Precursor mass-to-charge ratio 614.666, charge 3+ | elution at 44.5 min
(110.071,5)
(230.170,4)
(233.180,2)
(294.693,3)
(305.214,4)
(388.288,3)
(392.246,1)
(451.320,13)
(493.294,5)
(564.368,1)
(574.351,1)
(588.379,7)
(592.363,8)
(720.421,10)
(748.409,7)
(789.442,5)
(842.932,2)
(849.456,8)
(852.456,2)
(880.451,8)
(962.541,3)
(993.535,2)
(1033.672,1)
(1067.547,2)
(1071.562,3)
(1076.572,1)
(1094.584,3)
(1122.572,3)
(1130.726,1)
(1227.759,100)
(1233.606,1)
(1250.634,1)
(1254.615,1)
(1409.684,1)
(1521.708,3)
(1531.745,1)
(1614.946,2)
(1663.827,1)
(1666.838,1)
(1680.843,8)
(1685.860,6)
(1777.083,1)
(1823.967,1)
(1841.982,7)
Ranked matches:
1) (+304.21)-STVQC(+57.02)LTC(+57.02)HK(+304.21) (confidence 0.99)
Theoretical neutral mass: 1840.9785 Da | Matched intensity: 41% | Bond coverage: 9 of 9 | From protein: Ubiquitin carboxyl-terminal hydrolase 8 (Usp8, D3ZN39) | Taxon: Rattus norvegicus | Measured neutral mass: 1840.976 Da | Order not shown by the fragments: none
What each peak is: {"y1": 451.320, "y2": 588.379, "y2^2": 294.693, "y3": 748.409, "y4": 849.456, "y5": 962.541, "y6": 1122.572, "y7": 1250.634, "b1": 392.246, "b2": 493.294, "b3": 592.363, "b4": 720.421, "b5": 880.451, "b6": 993.535, "b7": 1094.584, "b8": 1254.615, "y7-17": 1233.606, "b3-18": 574.351, "b7-18": 1076.572, "a3": 564.368, "a5": 852.456, "p": 1841.982, "imm(H)": 110.071, "whole tag": 305.214}

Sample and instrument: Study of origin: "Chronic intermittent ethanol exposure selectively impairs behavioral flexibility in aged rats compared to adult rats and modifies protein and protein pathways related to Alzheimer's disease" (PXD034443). The sample originates from Rattus norvegicus. Experimental condition: material: hippocampus; time: young adult (8 weeks old at start); tmt mix: ethanol gavage and water gavage rats; fraction: 8. Proteolysis was carried out with trypsin. MS instrument: Q Exactive HF.